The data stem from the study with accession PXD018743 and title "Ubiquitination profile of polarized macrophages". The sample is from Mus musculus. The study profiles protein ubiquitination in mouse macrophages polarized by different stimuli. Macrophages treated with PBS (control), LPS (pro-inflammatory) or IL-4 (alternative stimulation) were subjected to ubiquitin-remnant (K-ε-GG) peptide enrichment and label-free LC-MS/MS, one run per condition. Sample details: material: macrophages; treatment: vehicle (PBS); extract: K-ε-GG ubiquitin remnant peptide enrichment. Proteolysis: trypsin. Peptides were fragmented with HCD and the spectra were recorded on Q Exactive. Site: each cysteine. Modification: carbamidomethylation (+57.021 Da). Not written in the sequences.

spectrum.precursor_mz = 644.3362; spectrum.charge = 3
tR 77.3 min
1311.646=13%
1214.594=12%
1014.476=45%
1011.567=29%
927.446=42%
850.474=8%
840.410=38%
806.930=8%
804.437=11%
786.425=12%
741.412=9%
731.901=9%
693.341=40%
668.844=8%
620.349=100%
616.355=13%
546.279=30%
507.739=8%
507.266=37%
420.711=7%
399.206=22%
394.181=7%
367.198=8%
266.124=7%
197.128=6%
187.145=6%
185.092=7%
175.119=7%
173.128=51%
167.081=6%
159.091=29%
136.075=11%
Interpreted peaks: 167.081 int PS-H2O | 175.119 y1 | 185.092 int PS | 266.124 b2 | 394.181 b3 | 399.206 y3 | 420.711 y6++ | 507.266 b4 | 507.739 y8++ | 546.279 y4 | 620.349 b5 | 693.341 y5 | 786.425 b7-H2O | 804.437 b7 | 840.410 y6 | 927.446 y7 | 1014.476 y8 | 1214.594 y10 | 1311.646 y11
Peptide: HQQLLPSLSSFFFSHR
Assignment confidence: 99%
Molecular formula: C90H131N25O23
Theoretical neutral mass: 1929.9850 Da
Explained intensity: 70%
Taxon: Mus musculus
Precursor neutral mass: 1929.987 Da
Stretches of unproven order: H1-Q2, S14-H15